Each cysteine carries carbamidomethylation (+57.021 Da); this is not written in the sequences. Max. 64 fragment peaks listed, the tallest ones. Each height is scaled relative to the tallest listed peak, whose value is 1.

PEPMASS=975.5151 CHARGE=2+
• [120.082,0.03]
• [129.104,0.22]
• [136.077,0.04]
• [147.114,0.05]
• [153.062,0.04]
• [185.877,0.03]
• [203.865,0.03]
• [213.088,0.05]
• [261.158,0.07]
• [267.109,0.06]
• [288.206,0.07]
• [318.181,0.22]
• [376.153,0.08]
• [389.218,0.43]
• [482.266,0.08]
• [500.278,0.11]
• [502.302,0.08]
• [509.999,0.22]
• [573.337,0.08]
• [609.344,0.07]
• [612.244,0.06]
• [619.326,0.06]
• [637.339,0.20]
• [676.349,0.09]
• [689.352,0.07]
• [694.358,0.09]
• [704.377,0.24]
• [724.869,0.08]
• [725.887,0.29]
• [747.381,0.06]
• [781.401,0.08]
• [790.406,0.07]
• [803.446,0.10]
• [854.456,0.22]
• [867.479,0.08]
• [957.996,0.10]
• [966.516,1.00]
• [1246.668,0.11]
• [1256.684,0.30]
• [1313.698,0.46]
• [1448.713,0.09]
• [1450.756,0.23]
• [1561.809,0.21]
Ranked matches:
- ELKEHGPENIVMAIAGNK [almost certain]
Elemental formula: C84H140N24O27S
Theoretical neutral mass: 1949.0040 Da
Precursor error: +5.9 ppm
Matched intensity: 86%
Bonds covered: 13 of 17
Source protein: Ras-related protein Rab-31 (RAB31, Q13636)
Species: Homo sapiens
Annotated peaks:
mz,ion
147.114,y1
261.158,y2
318.181,y3
389.218,y4
502.302,y5
573.337,y6
704.377,y7
803.446,y8
1256.684,y12
1313.698,y13
1450.756,y14
725.887,y14(2+)
790.406,y15(2+)
854.456,y16(2+)
500.278,b4
637.339,b5
694.358,b6
1246.668,b11
689.352,b12(2+)
1448.713,b13
724.869,b13(2+)
1561.809,b14
781.401,b14(2+)
129.104,y1-H2O
482.266,b4-H2O
619.326,b5-H2O
676.349,b6-H2O
609.344,a5
966.516,parent-H2O(2+)
267.109,int EH

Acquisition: The material is from Homo sapiens. Proteins were subjected to digestion with trypsin. Fragmentation was carried out by HCD.